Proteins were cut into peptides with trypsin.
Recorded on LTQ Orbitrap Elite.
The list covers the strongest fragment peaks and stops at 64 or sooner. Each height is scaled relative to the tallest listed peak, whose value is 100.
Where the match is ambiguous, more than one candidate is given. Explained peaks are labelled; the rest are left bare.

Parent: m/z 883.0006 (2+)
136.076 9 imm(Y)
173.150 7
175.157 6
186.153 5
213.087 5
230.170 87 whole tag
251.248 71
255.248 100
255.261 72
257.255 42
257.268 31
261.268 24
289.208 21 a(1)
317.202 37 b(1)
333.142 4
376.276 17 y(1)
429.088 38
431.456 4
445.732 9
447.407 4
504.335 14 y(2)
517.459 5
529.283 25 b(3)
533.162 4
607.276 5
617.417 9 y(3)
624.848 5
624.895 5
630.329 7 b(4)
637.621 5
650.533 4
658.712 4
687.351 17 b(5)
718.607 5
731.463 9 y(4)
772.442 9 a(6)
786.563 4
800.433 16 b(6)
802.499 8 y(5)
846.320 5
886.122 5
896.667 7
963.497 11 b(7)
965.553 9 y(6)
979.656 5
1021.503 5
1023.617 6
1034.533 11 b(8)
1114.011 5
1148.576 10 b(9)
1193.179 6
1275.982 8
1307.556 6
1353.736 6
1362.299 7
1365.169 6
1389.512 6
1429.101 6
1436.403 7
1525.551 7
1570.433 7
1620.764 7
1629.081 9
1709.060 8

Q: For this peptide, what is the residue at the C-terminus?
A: K, lysine.

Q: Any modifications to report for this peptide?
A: Reportable modification: yes; a TMT 6/10/11-plex tag on the N-terminus and a TMT 6/10/11-plex tag on K12.

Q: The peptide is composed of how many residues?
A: Peptide length = 12 residues.

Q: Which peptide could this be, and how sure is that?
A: [TMT6plex]-SPDTGLYANLQK[TMT6plex], probability 99%

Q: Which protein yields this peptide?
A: NAD-dependent protein deacetylase (A0A3Q2CTF2), residues 98 to 109.

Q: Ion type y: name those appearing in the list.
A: y1, y2, y3, y4, y5 and y6.